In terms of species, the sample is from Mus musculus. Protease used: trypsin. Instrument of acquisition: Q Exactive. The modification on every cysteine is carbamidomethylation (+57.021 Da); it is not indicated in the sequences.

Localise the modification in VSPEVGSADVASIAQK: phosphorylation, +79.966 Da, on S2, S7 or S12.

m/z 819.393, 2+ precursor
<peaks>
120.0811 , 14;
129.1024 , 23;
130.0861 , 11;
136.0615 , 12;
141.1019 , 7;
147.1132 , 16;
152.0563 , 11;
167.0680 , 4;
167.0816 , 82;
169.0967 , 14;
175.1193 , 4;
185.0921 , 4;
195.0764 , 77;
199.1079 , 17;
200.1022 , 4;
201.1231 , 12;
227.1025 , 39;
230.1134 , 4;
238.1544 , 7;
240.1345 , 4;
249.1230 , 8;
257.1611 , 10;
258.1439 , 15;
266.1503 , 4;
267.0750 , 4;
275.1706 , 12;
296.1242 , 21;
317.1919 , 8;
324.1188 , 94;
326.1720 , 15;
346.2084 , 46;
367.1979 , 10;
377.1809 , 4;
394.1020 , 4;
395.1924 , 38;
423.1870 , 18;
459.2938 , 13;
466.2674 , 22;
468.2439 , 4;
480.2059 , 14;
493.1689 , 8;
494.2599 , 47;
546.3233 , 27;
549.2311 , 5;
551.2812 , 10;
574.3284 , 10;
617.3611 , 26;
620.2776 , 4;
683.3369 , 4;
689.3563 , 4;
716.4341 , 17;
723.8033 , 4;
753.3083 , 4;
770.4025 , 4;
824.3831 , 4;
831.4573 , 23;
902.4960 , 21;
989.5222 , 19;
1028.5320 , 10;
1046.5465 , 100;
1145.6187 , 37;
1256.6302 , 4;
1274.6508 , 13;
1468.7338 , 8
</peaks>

The modified site is S2, giving VS(ph)PEVGSADVASIAQK. Ion(s) y10 at 989.5222, y11 at 1046.5465 and y12 at 1145.6187: match for S2, no match for S7. Ion evidence (y5 at 546.3233, y11 at 1046.5465 and y12 at 1145.6187) fits S2, not S12.

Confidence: 0.99
Peak annotations:
y1 +K 147.1132
y2 +Q 275.1706
y3 +A 346.2084
y4 +I 459.2938
y5 +S 546.3233
y6 +A 617.3611
y7 +V 716.4341
y8 +D 831.4573
y9 +A 902.4960
y10 +S 989.5222
y11 +G 1046.5465
y12 +V 1145.6187
y13 +E 1274.6508
b2 +VS(ph) 267.0750
b4 +PE 493.1689
y1-18 129.1024
y1-17 130.0861
y2-18 257.1611
y2-17 258.1439
y11-18 1028.5320
y13-18 1256.6302
b2-98 169.0967
b3-98 266.1503
b4-98 395.1924
b5-98 494.2599
b6-98 551.2812
b9-98 824.3831
p-98^2 770.4025
internal PE-28 199.1079
internal AQ 200.1022
internal SI 201.1231
internal PE 227.1025
internal PEV 326.1720
internal S(ph)PE 394.1020